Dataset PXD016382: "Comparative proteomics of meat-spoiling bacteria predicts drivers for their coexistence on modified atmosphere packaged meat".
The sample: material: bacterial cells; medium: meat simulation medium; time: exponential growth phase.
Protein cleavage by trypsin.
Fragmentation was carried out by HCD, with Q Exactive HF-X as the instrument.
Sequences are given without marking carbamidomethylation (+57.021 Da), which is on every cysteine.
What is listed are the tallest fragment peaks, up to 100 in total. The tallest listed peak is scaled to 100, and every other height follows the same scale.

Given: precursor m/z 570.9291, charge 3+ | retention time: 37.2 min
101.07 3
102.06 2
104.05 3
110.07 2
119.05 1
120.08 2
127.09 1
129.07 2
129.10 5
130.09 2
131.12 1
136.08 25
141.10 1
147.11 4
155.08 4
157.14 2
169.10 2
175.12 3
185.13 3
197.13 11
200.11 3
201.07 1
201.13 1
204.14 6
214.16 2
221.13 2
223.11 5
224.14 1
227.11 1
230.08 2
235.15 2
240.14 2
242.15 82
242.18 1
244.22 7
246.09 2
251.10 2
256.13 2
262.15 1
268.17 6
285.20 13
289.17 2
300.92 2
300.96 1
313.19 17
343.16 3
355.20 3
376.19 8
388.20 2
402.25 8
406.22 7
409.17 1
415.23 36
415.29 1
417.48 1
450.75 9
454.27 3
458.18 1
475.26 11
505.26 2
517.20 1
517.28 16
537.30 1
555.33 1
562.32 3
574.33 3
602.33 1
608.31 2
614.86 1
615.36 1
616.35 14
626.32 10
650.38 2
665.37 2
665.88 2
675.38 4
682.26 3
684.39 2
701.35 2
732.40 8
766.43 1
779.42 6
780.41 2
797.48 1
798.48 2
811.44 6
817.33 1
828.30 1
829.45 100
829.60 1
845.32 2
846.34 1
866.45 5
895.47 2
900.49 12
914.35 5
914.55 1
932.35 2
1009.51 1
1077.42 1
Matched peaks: 110.07: immonium H | 136.08: immonium Y | 175.12: y1 | 289.17: y2 | 402.25: y3 | 517.28: y4 | 616.35: y5 | 682.26: b7 | 779.42: y6 | 828.30: b8-NH3 | 845.32: b8 | 866.45: y7 | 914.35: b9-H2O | 932.35: b9 | 1077.42: b10-H2O
Plausible peptides:
1) NNHGSDGYSYVDLNR, 99%
Molecular formula: C71H103N23O27
Theoretical neutral mass: 1709.7394 Da
Mass error: +15.2 ppm
Explained intensity: 17%
Bonds covered: 8 of 14
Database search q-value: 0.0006
From protein: Aspartyl/glutamyl-tRNA(Asn/Gln) amidotransferase subunit B (gatB, A0AAW9JTS0)
Position in protein: 130-144
Precursor neutral mass: 1709.765 Da
Order not fixed by the main ion series: N1-G7
Probable co-eluting peptide: GALAPGTVVGDGK [z=2] - 129.07: b2 | 147.11: y1 | 204.14: y2 | 242.15: b3 | 313.19: b4 | 376.19: y4 | 475.26: y5 | 574.33: y6 | 675.38: y7 | 732.40: y8 | 829.45: y9 | 900.49: y10